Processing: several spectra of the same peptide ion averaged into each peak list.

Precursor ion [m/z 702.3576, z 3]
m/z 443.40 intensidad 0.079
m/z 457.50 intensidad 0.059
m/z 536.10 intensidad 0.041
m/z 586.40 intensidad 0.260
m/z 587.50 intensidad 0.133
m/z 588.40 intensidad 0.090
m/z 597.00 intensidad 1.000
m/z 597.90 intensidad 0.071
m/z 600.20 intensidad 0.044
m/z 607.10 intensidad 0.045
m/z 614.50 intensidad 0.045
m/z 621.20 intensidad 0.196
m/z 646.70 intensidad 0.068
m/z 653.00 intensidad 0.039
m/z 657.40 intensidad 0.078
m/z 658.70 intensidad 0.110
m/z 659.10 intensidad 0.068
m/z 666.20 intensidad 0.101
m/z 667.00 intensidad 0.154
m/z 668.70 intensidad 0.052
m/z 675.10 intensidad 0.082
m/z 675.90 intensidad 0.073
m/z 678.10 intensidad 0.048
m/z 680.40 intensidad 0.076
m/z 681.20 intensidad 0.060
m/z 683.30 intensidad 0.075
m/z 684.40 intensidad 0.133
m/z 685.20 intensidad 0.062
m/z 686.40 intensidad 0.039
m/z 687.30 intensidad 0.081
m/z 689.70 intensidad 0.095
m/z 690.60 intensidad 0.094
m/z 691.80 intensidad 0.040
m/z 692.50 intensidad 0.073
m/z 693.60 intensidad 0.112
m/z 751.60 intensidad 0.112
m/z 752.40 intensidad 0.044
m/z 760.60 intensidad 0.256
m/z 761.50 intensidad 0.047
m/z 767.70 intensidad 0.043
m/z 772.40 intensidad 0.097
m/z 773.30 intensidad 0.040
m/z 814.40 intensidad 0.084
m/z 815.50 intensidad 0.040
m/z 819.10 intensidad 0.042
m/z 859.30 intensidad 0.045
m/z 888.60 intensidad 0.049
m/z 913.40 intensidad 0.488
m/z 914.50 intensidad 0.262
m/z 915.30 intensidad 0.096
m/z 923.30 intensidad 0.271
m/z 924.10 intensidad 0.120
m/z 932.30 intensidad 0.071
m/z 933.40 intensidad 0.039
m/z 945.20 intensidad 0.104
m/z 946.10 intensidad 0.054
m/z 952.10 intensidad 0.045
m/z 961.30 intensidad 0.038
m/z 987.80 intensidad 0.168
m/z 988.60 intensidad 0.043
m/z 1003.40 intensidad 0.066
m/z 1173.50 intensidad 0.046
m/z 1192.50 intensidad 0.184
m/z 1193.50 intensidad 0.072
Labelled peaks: [(586.40, "y5"), (657.40, "y6 +A"), (772.40, "y7 +D"), (1192.50, "y10 +PYC[+57.0215]"), (597.00, "y10^2"), (814.40, "b7"), (913.40, "b8 +V"), (1173.50, "b10 +PY"), (760.60, "b13^2 +C[+57.0215]DA"), (987.80, "b17^2"), (683.30, "b6-17"), (773.30, "y7 M+1"), (815.50, "b7 M+1"), (914.50, "b8 M+1"), (1193.50, "y10 M+1")]
Ranking:
#1 KDLLTENVPYC[+57.0215]DAPTQKL, firm
Modified residues: carbamidomethylation on C11; Molecular formula: C92H149N23O31S; Calculated mass: 2104.0511 Da; Explained intensity: 45%; Bonds covered: 7 of 17; Protein match: Complex III assembly factor LYRM7 (Lyrm7, B4F7A1); Residues: 87-104; Organism: Rattus norvegicus

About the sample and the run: Derived from Rattus norvegicus. Precursors were fragmented using CID. Fragment m/z values are accurate only to about 0.5.